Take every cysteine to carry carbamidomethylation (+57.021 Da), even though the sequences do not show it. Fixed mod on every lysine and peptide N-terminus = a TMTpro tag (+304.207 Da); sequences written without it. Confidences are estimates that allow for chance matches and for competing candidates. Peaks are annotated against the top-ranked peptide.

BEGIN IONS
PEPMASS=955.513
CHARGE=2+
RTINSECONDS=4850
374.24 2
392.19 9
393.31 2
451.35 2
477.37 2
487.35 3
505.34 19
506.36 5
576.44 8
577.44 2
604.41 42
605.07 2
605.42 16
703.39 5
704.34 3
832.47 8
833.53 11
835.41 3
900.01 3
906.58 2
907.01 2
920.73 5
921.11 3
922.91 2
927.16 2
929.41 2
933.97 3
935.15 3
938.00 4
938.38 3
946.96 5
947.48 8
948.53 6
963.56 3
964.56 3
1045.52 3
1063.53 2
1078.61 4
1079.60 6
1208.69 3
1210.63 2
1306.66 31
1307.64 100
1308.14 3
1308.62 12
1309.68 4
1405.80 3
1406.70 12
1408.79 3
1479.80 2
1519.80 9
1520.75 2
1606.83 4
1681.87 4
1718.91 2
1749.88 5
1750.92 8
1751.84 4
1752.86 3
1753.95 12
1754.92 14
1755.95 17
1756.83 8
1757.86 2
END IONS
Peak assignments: b1 (392.19), b1 isotope (393.31), a2 (477.37), b2-H2O (487.35), b2 (505.34), b2 isotope (506.36), a3 (576.44), b3 (604.41), y8 (832.47), y9-H2O (929.41), y9 (947.48), y9 isotope (948.53), b6 (963.56), y10-NH3 (1045.52), b7 (1078.61), y12 (1306.66), y13 (1405.80), b14-NH3 (1718.91)
Top candidate: SLVPFDDETVAASVR
ID confidence: firm
Lower-ranked matches: n/a

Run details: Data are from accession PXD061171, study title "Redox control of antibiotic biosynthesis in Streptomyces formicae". In terms of species, the sample is from Streptomyces formicae. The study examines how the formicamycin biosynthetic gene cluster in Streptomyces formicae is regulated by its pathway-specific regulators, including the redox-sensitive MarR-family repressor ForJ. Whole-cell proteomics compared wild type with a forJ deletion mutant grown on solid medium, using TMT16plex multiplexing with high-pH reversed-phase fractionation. Proteolysis: trypsin. Fragment spectra were generated by CID and measured on Orbitrap Eclipse. Fragments were measured at unit resolution, so match them within 0.5 m/z.